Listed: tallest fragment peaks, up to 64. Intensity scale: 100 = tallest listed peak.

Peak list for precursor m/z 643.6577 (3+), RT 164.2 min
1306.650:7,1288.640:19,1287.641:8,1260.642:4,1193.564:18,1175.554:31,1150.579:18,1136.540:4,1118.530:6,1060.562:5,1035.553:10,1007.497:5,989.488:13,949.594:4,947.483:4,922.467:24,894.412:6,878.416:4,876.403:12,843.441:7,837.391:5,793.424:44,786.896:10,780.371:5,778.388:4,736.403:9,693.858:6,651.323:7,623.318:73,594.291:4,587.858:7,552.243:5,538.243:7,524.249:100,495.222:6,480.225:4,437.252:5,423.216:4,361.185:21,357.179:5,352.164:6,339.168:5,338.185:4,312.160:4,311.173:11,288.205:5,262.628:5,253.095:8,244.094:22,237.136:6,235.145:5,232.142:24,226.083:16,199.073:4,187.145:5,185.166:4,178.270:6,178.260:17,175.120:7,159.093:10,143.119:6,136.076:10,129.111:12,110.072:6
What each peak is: imm H 110.072 | imm Y 136.076 | imm W 159.093 | y1 175.120 | b2-18 226.083 | y2 232.142 | int. VH 237.136 | b2 244.094 | int. HD 253.095 | y4^2+ 262.628 | y5^2+ 312.160 | b3-18 339.168 | int. VHD 352.164 | b3 357.179 | y3 361.185 | int. WVH 423.216 | int. HDIE 495.222 | y4 524.249 | int. WVHD 538.243 | y5 623.318 | y12^2+ 693.858 | y6 736.403 | y13-17^2+ 778.388 | y13^2+ 786.896 | y7 793.424 | y14^2+ 843.441 | b7-18 876.403 | b7 894.412 | y8 922.467 | b8-18 989.488 | b8 1007.497 | y9 1035.553 | b9-18 1118.530 | b9 1136.540 | y10 1150.579 | b10-18 1175.554 | b10 1193.564 | y11 1287.641 | b11-18 1288.640 | b11 1306.650
Candidate peptides:
#1 ENIWVHDIEGLVYEGR (0.50)
#2 ENIWVHDLEGLVYEGR (0.50)
These differ only by I and L, which have the same mass.

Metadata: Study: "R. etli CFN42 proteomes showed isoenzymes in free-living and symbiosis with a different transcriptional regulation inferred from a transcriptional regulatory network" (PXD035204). The biological source of the sample is Rhizobium etli CFN 42. Comparative proteomics of Rhizobium etli CFN42 grown free-living for 6 h in ammonium-succinate minimal medium versus bacteroids isolated from Phaseolus vulgaris nodules at 18 days post-inoculation. Protein profiles were used to identify condition-specific isoenzymes and to infer transcriptional regulatory networks for each state. Sample details: strain: CFN42; material: bacteroids from root nodules; setting: symbiosis with Phaseolus vulgaris; time: 18 days post-inoculation. The proteins were cleaved with trypsin. The instrument was LTQ, and the fragmentation method was HCD.